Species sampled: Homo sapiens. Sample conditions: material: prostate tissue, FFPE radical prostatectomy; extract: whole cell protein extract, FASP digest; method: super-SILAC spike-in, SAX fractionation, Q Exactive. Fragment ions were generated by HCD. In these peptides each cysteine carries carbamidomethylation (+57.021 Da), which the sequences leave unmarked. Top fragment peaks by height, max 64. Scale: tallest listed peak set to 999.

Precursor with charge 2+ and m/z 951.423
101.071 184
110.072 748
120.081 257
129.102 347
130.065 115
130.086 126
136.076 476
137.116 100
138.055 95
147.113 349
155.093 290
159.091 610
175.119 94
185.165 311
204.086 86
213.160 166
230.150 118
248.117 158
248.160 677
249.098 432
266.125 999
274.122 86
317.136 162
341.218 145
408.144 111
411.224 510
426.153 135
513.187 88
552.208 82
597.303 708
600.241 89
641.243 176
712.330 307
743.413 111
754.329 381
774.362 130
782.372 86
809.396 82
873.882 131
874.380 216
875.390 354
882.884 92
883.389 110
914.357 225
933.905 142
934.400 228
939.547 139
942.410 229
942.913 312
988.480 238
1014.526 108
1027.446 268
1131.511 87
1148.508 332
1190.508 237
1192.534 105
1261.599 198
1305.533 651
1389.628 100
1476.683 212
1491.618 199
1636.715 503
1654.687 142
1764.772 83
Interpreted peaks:
y1	147.113
y2	248.160
y3	411.224
y4	597.303
y5	712.330
y6	875.390
y7	988.480
y8	1148.508
y9	1261.599
y11	1476.683
y12	1636.715
y13	1764.772
y13 2+	882.884
b2	266.125
b3	426.153
b4	513.187
b5	641.243
b6	754.329
b7	914.357
b8	1027.446
b9	1190.508
b10	1305.533
b11	1491.618
b12	1654.687
y1-H2O	129.102
y1-NH3	130.086
y2-H2O	230.150
y13-H2O 2+	873.882
y13-NH3 2+	874.380
b2-H2O	248.117
b2-NH3	249.098
b3-H2O	408.144
prec-H2O 2+	942.410
prec-NH3 2+	942.913
internal-LC	274.122
immonium Q	101.071
immonium H	110.072
immonium Y	136.076
immonium W	159.091
y13 2+ M+1	883.389
First choice: HQCSQLCLYDWYTK - confident
Elemental formula: C84H120N22O25S2 | Calculated mass: 1900.8236 Da | Explained intensity: 79% | Protein: Acylamino-acid-releasing enzyme (APEH, P13798) | Residues: 326-339